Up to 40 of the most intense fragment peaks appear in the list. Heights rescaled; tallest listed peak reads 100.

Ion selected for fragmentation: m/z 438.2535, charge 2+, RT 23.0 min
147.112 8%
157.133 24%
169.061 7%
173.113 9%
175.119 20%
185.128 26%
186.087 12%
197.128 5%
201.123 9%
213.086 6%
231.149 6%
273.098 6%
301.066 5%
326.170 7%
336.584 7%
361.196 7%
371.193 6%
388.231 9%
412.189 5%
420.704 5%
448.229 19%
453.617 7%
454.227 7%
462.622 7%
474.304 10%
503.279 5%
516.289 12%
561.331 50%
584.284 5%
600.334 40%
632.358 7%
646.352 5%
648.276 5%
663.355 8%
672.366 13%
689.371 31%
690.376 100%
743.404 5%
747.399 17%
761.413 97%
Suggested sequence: IAESSLVR at M+1, high, 90%
PTMs: none
Elemental formula: C37H67N11O13
Calculated monoisotopic mass: 873.4920 Da
Bond coverage: 5 of 7
Precursor neutral mass: 874.492 Da (M+1 peak)
Order taken from the database: S5-V7
Peak identities: 175.119 [y(1)], 474.304 [y(4)], 561.331 [y(5)], 690.376 [y(6)], 761.413 [y(7)], 185.128 [b(2)], 672.366 [y(6)-H2O], 743.404 [y(7)-H2O], 157.133 [a(2)], 201.123 [int(SL)]

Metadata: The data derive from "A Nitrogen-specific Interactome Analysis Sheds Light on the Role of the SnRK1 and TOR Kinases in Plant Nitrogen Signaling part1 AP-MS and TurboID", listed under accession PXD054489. The material is from Arabidopsis thaliana. Digestion was done with trypsin. Mass spectrometer used: Q Exactive.